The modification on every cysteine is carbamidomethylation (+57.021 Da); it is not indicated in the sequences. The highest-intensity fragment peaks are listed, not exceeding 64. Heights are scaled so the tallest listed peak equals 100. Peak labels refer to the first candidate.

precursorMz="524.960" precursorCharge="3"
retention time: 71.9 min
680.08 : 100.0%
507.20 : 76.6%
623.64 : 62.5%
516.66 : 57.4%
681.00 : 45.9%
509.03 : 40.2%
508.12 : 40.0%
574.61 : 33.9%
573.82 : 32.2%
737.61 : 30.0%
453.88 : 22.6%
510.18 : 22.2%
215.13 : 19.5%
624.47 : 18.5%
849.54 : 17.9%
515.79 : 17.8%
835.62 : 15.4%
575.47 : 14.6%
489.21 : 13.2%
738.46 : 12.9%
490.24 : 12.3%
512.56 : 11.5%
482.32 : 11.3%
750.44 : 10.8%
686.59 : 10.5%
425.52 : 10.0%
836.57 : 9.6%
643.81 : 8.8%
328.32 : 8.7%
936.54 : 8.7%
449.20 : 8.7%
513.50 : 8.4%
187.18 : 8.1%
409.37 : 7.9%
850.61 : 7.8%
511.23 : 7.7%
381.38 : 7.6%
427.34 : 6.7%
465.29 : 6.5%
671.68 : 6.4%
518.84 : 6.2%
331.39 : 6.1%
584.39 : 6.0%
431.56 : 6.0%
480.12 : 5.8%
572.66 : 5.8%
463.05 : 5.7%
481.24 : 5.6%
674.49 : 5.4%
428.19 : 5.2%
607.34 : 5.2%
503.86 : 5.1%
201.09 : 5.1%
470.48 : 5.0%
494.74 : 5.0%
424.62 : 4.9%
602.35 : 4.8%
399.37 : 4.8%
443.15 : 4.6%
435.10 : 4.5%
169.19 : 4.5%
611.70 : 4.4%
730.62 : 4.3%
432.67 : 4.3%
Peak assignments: 187.18 a(2); 215.13 b(2); 328.32 b(3); 427.34 b(4); 453.88 y(11)+++; 573.82 y(9)++; 623.64 y(10)++; 680.08 y(11)++; 737.61 y(12)++
Candidate peptides:
1. VDIVQAVWSPFRR | 0.99
Modified residues: none
Bonds covered: 4 of 12
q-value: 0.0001
Protein match: Vitamin K-dependent gamma-carboxylase (Ggcx, O88496)
Residues: 486-498
Precursor neutral mass: 1571.858 Da
Order not shown by the fragments: Q5-R13

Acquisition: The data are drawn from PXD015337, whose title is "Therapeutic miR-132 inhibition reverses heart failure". Species of origin: Rattus norvegicus. Sample conditions: material: neonatal rat cardiomyocytes, membrane protein fraction. The enzyme used for digestion was trypsin. Instrument used: Orbitrap Fusion Lumos. Fragments were measured at unit resolution, so match them within 0.5 m/z.